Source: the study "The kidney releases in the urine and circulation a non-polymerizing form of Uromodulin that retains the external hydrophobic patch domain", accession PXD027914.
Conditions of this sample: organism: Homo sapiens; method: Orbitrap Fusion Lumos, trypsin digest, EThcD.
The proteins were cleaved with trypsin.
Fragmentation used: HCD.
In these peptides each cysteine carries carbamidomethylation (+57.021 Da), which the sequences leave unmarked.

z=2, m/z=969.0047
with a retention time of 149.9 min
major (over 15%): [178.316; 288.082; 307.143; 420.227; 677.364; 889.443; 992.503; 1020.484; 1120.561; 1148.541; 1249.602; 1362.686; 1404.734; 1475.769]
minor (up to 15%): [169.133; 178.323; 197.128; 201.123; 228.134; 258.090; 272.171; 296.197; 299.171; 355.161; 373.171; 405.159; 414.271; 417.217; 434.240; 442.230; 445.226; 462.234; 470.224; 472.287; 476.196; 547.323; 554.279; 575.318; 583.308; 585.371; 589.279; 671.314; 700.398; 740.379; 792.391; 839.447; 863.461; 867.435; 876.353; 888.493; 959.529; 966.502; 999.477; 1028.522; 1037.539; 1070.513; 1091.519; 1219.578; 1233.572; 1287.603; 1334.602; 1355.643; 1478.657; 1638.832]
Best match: GGIAYLLEQEYDISLPR
Conf.: 99%
Modified residues: none; Share of listed intensity explained: 31%; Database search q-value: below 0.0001; Observed mass: 1935.995 Da; Order taken from the database: G1-I3, S14-L15, P16-R17
Fragment annotation: y2 272.171 | y4 472.287 | y5 585.371 | y6 700.398 | y7 863.461 | y8 992.503 | y9 1120.561 | y10 1249.602 | y11 1362.686 | y12 1475.769 | y13 1638.832 | b3 228.134 | b4 299.171 | b5 462.234 | b6 575.318 | a5 434.240 | a6 547.323
Further peaks fit a co-eluting peptide: GDDIPCFALTGPLAGSDAGAMPDTGVICK/3 at m/z 969.45, with b3 288.082 | y2 307.143 | y3 420.227 | y6 677.364 | y7 792.391 | b8 876.353 | y8 889.443 | y9 1020.484 | y10 1091.519 | y11 1148.541 | y12 1219.578 | y13 1334.602 | y15 1478.657